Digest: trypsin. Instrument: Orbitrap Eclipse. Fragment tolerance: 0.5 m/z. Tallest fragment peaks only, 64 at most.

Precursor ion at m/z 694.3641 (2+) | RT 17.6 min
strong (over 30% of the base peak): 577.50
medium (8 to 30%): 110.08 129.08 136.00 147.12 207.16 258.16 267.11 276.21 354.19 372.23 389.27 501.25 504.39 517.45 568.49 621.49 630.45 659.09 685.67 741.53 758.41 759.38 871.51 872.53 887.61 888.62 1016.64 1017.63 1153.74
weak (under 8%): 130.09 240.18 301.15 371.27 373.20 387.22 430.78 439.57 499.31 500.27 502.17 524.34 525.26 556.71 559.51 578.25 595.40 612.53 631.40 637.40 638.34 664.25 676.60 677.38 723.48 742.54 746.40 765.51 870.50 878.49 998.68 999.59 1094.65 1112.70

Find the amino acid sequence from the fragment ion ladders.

The neutral mass calculated from the precursor m/z 694.3641 and charge 2+ is 1386.714 Da.

y ions: C-terminus first, starting mass water plus a proton (19.018):
y1 147.12: +128.10 = K/Q
y2 276.21: +129.09 = E
y3 389.27: +113.06 = L/I
y4 517.45: +128.18 = K/Q
y5 630.45: +113.00 = L/I
y7 887.61: +257.16 = a gap (could be A + W, or C(+57.02) + P, or E + K/Q, or R + T, in either order)
y8 1016.64: +129.03 = E
y9 1153.74: +137.10 = H
Remainder from the last y ion to MH+: 233.98 = a gap (could be A + Y, or F + S, or H + P, or M(+15.99) + S, in either order)

Here is the b series, read from the N-terminus and starting from a proton (1.007):
b ion 372.23: +371.22 = a gap, not read here
b ion 501.25: +129.02 = E
b ion 758.41: +257.16 = a gap (could be A + W, or C(+57.02) + P, or E + K/Q, or R + T, in either order)
b ion 871.51: +113.10 = L/I
b ion 1112.70: +241.19 = a gap (could be K/Q + L/I, in either order)
Final b -> MH+ less water: 257.01 = a gap (could be A + W, or C(+57.02) + P, or E + K/Q, or R + T, in either order)

Putting the steps together: <233.98>HE<257.16>L(K/Q)LE(K/Q). This is not a full sequence. L is written for L/I.

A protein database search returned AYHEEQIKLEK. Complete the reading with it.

233.98 Da is AY, whose residues add up to 234.100.
257.16 Da is EQ, whose residues add up to 257.101.
The peptide's calculated mass is 1386.714 Da.

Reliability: very strong, 99%
Fragment annotation: 147.12 is y1 | 276.21 is y2 | 389.27 is y3 | 517.45 is y4 | 630.45 is y5 | 887.61 is y7 | 1016.64 is y8 | 1153.74 is y9 | 577.50 is y9++ | 659.09 is y10++ | 372.23 is b3 | 501.25 is b4 | 758.41 is b6 | 871.51 is b7 | 1112.70 is b9 | 621.49 is b10++ | 129.08 is y1-H2O | 258.16 is y2-H2O | 499.31 is y4-H2O | 612.53 is y5-H2O | 741.53 is y6-NH3 | 870.50 is y7-NH3 | 998.68 is y8-H2O | 568.49 is y9-H2O++ | 354.19 is b3-H2O | 1094.65 is b9-H2O | 207.16 is a2 | 685.67 is precursor-H2O++ | 110.08 is imm H | 136.00 is imm Y | 373.20 is b3 iso1 | 502.17 is b4 iso1 | 631.40 is y5 iso1 | 742.54 is y6-NH3 iso1 | 759.38 is b6 iso1 | 872.53 is b7 iso1 | 888.62 is y7 iso1 | 1017.63 is y8 iso1